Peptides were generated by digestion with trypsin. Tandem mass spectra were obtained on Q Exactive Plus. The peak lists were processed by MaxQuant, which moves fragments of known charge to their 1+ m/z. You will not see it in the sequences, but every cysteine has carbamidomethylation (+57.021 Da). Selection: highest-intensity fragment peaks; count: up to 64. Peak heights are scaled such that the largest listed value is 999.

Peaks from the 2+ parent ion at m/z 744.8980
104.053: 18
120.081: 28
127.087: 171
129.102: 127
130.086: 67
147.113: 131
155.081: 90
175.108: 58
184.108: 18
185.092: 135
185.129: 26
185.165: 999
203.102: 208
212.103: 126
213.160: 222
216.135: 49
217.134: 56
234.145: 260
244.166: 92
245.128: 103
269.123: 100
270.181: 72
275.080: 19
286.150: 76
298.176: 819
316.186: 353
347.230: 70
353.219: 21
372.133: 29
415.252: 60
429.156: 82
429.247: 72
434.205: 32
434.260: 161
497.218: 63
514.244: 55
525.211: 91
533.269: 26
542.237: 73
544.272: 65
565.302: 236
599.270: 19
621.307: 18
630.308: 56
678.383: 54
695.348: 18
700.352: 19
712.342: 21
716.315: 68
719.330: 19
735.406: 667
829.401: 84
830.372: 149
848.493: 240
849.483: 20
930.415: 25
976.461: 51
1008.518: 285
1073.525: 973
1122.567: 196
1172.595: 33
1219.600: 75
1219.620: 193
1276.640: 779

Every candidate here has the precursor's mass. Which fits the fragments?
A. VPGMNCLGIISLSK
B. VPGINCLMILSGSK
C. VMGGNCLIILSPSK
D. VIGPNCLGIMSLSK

D: VIGPNCLGIMSLSK. In terms of matched b and y ions, the counts are 4 for A, 6 for B, 2 for C and 14 for D.

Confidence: 99%
Matched peaks: imm. M 104.053 | internal-GP-CO 127.087 | y1-H2O 129.102 | y1-NH3 130.086 | y1 147.113 | internal-GP 155.081 | internal-PN-CO 184.108 | a2 185.165 | internal-PN 212.103 | b2 213.160 | y2-H2O 216.135 | y2 234.145 | internal-GPN 269.123 | b3 270.181 | internal-NC 275.080 | y3 347.230 | internal-PNC 372.133 | internal-GPNC 429.156 | y4 434.260 | internal-PNCLG 542.237 | y5 565.302 | y12-NH3 2+ 630.308 | y6 678.383 | y7 735.406 | y8 848.493 | y9 1008.518 | y10 1122.567 | y11 1219.620 | y12 1276.640